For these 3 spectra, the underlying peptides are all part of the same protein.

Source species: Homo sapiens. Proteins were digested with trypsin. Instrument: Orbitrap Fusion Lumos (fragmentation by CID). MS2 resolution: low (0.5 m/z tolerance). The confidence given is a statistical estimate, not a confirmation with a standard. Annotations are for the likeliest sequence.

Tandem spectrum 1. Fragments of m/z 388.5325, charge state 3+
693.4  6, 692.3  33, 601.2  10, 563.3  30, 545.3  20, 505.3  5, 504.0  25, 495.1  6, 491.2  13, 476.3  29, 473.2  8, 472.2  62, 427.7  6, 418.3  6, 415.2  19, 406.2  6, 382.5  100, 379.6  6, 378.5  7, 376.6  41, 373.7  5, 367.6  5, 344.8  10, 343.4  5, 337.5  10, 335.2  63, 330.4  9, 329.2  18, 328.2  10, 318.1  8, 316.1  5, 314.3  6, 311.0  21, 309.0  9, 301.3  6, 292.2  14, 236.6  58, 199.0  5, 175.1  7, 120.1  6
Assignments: 382.5 p-H2O+++ | 335.2 y2 | 472.2 y3 | 236.6 y3++ | 692.3 b4 | 563.3 b3 | 476.3 b2 | 545.3 b3-H2O | 415.2 b5++ | 329.2 b1 | 292.2 y4-H2O++ | 344.8 y5++ | 601.2 y4 | 473.2 y3 M+1 | 318.1 y2-NH3 | 175.1 y1 | 495.1 b6++ | 120.1 immonium F | 418.3 y6++ | 406.2 b5-H2O++ | 693.4 b4 M+1
Possible peptides:
  (tmt)-VFSEHC(cam)R, probability 99%

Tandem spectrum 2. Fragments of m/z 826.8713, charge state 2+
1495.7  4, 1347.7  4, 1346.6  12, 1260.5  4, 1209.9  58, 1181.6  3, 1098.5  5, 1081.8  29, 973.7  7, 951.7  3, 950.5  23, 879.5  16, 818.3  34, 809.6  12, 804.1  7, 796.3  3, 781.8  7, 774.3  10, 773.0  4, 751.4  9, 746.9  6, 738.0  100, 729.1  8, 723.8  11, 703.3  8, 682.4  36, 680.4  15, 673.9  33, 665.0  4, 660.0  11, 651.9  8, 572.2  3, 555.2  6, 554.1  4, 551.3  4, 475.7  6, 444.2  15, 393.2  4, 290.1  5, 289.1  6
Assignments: 738.0 b11++ | 818.3 p-H2O++ | 673.9 b10++ | 950.5 b7 | 879.5 b6 | 680.4 b4 | 444.2 y3 | 1346.6 b10 | 774.3 y6 | 751.4 b5 | 703.3 y5 | 555.2 y4-NH3 | 289.1 y2-H2O | 551.3 b3 | 393.2 b1 | 1260.5 y11 | 1347.7 b10 M+1 | 572.2 y4 | 1181.6 a9 | 951.7 b7 M+1
Possible peptides:
  (tmt)-YSAEAQAMQHQC(cam), probability 99%

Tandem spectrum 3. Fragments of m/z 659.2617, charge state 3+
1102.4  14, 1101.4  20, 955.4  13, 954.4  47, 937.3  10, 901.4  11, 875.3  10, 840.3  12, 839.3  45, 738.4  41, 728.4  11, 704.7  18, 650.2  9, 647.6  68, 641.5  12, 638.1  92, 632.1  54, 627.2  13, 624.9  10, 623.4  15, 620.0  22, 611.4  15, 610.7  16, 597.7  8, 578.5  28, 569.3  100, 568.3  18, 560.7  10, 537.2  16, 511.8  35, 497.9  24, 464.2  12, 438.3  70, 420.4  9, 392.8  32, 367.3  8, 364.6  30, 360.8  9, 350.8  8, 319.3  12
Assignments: 569.3 b7++ | 438.3 b5++ | 954.4 y7 | 839.3 y6 | 738.4 y5 | 511.8 b6++ | 364.6 b4++ | 620.0 b8++ | 1101.4 y8 | 568.3 b3 | 704.7 y10++ | 610.7 b8-H2O++ | 1102.4 y8 M+1 | 955.4 y7 M+1 | 840.3 y6 M+1 | 464.2 y3 | 901.4 b12++ | 728.4 b4 | 560.7 b7-NH3++ or b7-H2O++ | 624.9 y9++ | 937.3 y7-NH3 | 875.3 b5 | 420.4 y6++ | 367.3 b1
Possible peptides:
  (tmt)-HSNC(cam)M(ox)FDTC(cam)NC(cam)ER, probability 99%

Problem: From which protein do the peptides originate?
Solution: Mucin-5B (MUC5B, Q9HC84).